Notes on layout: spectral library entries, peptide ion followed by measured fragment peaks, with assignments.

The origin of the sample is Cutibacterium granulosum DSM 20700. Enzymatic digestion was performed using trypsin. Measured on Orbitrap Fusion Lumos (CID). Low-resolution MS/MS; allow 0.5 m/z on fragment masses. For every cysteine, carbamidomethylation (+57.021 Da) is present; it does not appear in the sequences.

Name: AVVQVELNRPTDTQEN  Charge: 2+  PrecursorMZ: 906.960
(304.18 54.3)
(404.15 7.0)
(470.23 7.6)
(474.23 5.8) "y4-NH3"
(497.26 13.2) "b5"
(505.22 8.0)
(542.39 5.7)
(554.36 5.7)
(566.46 5.7)
(611.61 6.5)
(626.48 7.6) "b6"
(633.89 10.6)
(637.44 7.0)
(655.38 8.3)
(662.62 6.6)
(672.22 12.4)
(673.19 6.4)
(690.47 12.8)
(707.33 6.2) "y6"
(718.62 9.0)
(739.51 8.5) "b7"
(760.38 8.9)
(763.26 12.3)
(776.74 7.0)
(786.62 11.7)
(787.36 11.0) "y7-NH3"
(788.32 6.5) "y7-NH3+i"
(791.38 6.1)
(804.36 86.6) "y7"
(805.33 17.4) "y7+i"
(816.48 33.1)
(821.67 6.1)
(828.45 7.6)
(832.20 9.0)
(833.87 6.6)
(836.43 11.4) "b8-NH3"
(839.19 6.0)
(841.06 32.8) "b15^2"
(842.71 8.8)
(853.57 11.6) "b8"
(858.50 10.2)
(863.38 26.2)
(865.69 11.0)
(872.33 13.7)
(874.71 9.2)
(885.17 6.3)
(888.48 23.9)
(889.38 85.3)
(890.34 39.8)
(898.08 28.6) "parent-H2O^2"
(960.50 16.9) "y8"
(1009.65 100.0) "b9"
(1010.62 31.3) "b9+i"
(1056.78 6.8)
(1074.54 12.0) "y9"
(1086.30 7.7)
(1187.67 6.2) "y10"
(1207.85 10.3) "b11"
(1283.86 6.0)
(1299.58 6.8) "y11-NH3"
(1316.72 11.0) "y11"
(1322.78 27.1) "b12"
(1423.99 10.8)
(1551.92 10.6) "b14"
Confidence: confident